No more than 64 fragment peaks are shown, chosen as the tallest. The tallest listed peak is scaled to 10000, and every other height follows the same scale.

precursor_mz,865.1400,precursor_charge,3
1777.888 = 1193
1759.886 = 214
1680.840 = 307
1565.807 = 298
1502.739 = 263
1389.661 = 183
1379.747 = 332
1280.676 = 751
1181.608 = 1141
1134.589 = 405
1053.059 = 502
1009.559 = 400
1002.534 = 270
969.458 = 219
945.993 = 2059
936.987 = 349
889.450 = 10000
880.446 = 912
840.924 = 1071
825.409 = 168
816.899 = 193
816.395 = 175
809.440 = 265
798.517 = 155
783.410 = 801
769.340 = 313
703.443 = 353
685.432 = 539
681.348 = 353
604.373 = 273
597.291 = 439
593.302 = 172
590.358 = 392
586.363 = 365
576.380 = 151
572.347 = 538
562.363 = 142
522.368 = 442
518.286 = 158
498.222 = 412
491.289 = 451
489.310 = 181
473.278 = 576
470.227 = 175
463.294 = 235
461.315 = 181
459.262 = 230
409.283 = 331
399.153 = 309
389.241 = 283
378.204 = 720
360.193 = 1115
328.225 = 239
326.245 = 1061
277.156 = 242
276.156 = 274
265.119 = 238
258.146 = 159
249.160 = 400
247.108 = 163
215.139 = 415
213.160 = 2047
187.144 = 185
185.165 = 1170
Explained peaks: a2 (185.165) | TI-CO internal (187.144) | b2 (213.160) | TI internal (215.139) | YT-H2O internal (247.108) | LY-CO internal (249.160) | y2-H2O (258.146) | YT internal (265.119) | y2 (276.156) | LY internal (277.156) | b3 (326.245) | TIL internal (328.225) | LYT-H2O internal (360.193) | LYT internal (378.204) | y3 (389.241) | PN(deam)GE internal (399.153) | a4 (461.315) | b4 (489.310) | LYTI internal (491.289) | PN(deam)GEV internal (498.222) | y4 (518.286) | a5 (562.363) | b5-H2O (572.347) | b5 (590.358) | PN(deam)GEVV internal (597.291) | y5 (681.348) | b6-H2O (685.432) | b6 (703.443) | y14^2 (783.410) | b7-H2O (798.517) | y6 (809.440) | y15^2 (840.924) | y16-H2O^2 (880.446) | y16^2 (889.450) | y17-H2O^2 (936.987) | y17^2 (945.993) | y18^2 (1002.534) | y8 (1009.559) | y19^2 (1053.059) | y20^2 (1134.589) | y10 (1181.608) | y11 (1280.676) | y12 (1379.747) | y14 (1565.807) | y15 (1680.840) | y16-H2O (1759.886) | y16 (1777.888)
Interpretation: LVLYTILPN(deam)GEVVGDTVKYEIEK
Posterior probability: 99%
Calculated monoisotopic mass: 2592.3938 Da | Precursor error: +1.7 ppm | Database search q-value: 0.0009 | Protein: Alpha-2-macroglobulin-P (A2m, Q6GQT1) | Position in protein: 546-568 | Precursor neutral mass: 2592.398 Da | Order taken from the database: L1-V2, G10-E11, G14-D15, T16-V17, E22-K23

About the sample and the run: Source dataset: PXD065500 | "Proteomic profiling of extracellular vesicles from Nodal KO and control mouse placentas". In terms of species, the sample is from Mus musculus. Recorded for this sample: material: placental extracellular vesicles; time: embryonic day 10.5; extract: size exclusion chromatography EVs, gel band. The enzyme used for digestion was trypsin. MS used: Orbitrap Fusion.